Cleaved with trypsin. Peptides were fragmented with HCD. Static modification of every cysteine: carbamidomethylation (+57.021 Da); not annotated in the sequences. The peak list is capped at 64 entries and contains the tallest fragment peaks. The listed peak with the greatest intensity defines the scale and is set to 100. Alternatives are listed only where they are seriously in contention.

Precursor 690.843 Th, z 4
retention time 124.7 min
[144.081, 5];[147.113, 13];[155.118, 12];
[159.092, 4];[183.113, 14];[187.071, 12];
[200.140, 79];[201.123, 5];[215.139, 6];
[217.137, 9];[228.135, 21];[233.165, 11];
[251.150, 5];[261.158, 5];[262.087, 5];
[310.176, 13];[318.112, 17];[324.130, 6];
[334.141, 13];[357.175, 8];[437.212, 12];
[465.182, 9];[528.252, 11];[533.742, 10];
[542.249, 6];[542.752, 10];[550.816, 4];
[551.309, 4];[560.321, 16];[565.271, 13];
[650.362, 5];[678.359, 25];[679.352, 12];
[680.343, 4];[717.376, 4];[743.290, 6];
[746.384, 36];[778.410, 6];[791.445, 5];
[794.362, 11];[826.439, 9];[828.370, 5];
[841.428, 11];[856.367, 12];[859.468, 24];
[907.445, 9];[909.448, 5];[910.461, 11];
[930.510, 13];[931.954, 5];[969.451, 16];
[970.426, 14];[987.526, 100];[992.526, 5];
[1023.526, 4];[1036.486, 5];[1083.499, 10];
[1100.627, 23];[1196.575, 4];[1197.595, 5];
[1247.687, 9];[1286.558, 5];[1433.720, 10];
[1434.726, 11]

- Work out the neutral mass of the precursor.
  The m/z less the proton mass (1.00728), all multiplied by 4, is 2759.343 Da.

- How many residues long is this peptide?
  24 residues.

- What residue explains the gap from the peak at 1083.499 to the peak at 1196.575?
  The difference is 113.076, which corresponds to leucine or isoleucine (L/I), residue mass 113.084.

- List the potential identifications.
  {"NLTENHM(ox)NIIMGEFIGALGEHIYK": "98%"}

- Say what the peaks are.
  y(9) = 987.526, a(2) = 200.140, y(6) = 746.384, y(7) = 859.468, y(10) = 1100.627, b(2) = 228.135, internal-MGE = 318.112, y(4) = 560.321, y(2) = 310.176, y(8) = 930.510, internal-GEF = 334.141, y(1) = 147.113, internal-LGEH = 437.212, internal-GE = 187.071, b(7) = 856.367, internal-FI-CO = 233.165, b(9)-NH3^2 = 533.742, b(9) = 1083.499, y(11) = 1247.687, internal-MGEF = 465.182, internal-LT = 215.139, internal-GEH = 324.130, b(9)^2 = 542.249, a(7) = 828.370, internal-M(ox)N = 262.087, b(19)^2 = 1036.486, internal-HI = 251.150, internal-FI = 261.158, b(10) = 1196.575, y(13)^2 = 717.376, y(12)-NH3^2 = 680.343, y(10)^2 = 550.816

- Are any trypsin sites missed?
  Count: 0.